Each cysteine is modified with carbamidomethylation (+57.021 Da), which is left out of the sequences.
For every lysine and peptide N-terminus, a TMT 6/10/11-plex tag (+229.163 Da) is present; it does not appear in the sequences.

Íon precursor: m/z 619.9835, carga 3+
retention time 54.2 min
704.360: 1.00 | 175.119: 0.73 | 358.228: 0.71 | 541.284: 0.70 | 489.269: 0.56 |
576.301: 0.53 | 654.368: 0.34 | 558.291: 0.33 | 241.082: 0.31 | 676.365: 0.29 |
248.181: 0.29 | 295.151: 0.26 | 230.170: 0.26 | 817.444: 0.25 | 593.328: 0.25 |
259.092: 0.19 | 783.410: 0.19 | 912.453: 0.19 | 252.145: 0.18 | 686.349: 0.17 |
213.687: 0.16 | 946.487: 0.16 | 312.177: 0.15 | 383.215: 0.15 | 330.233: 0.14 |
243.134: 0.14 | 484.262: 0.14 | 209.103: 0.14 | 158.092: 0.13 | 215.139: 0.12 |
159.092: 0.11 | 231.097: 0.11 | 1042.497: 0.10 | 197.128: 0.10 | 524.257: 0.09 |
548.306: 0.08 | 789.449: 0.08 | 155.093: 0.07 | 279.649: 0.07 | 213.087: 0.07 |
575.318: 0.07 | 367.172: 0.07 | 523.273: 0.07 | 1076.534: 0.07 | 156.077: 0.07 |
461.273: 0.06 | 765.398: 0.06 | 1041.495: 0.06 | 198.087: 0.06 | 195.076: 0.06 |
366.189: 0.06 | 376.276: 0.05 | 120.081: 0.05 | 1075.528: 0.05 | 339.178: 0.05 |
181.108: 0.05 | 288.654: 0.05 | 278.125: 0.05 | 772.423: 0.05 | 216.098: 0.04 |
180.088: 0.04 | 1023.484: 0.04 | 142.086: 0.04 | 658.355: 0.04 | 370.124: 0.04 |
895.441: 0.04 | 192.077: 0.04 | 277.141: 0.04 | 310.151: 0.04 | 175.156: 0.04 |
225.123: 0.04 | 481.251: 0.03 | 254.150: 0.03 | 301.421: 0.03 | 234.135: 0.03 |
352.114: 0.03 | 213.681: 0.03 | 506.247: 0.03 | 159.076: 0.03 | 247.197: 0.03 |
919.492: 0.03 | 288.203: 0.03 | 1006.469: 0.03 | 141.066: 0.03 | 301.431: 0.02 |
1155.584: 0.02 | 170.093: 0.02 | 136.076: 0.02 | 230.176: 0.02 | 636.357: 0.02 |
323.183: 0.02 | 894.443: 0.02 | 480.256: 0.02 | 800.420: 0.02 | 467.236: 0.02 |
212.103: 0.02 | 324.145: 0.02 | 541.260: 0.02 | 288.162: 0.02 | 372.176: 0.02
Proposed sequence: QMSQLEEELGTAHR
Conf.: 0.99
Mods: only the fixed ones | Error: +1.8 ppm | Matched intensity: 78% | Bonds covered: 13 of 13 | From protein: Liprin-alpha-3 (Ppfia3, P60469) | Location: 262-275 | Neutral mass: 1856.929 Da | Order taken from the database: none
Fragment ions: {"175.119": "y1", "312.177": "y2", "383.215": "y3", "484.262": "y4", "541.284": "y5", "654.368": "y6", "783.410": "y7", "912.453": "y8", "1041.495": "y9", "358.228": "b1", "489.269": "b2", "576.301": "b3", "704.360": "b4", "817.444": "b5", "946.487": "b6", "1075.528": "b7", "158.092": "y1-NH3", "295.151": "y2-NH3", "366.189": "y3-NH3", "467.236": "y4-NH3", "523.273": "y5-H2O", "524.257": "y5-NH3", "636.357": "y6-H2O", "765.398": "y7-H2O", "894.443": "y8-H2O", "1023.484": "y9-H2O", "558.291": "b3-H2O", "686.349": "b4-H2O", "800.420": "b5-NH3", "330.233": "a1", "461.273": "a2", "548.306": "a3", "676.365": "a4", "789.449": "a5", "141.066": "GT-H2O internal", "159.076": "GT internal", "181.108": "AH-CO internal", "198.087": "SQ-H2O internal", "209.103": "AH internal", "215.139": "LE-CO internal", "216.098": "SQ internal", "225.123": "LE-H2O internal", "231.097": "EE-CO internal", "241.082": "EE-H2O internal", "243.134": "LE internal", "259.092": "EE internal", "310.151": "TAH internal", "367.172": "GTAH internal", "372.176": "LEE internal", "230.170": "whole tag", "1076.534": "b7 iso1"}

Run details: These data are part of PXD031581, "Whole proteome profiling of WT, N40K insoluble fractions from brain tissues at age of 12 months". Sample organism: Mus musculus. Recorded for this sample: run type: fraction series; material: hippocampus; time: 12 months of age; extract: RIPA-insoluble fraction (8 M urea, 2% SDS); tmt mix: wild type and N40K transgenic; fraction: 28. Enzyme: trypsin. Instrument used: Q Exactive HF. Fragmentation used: HCD.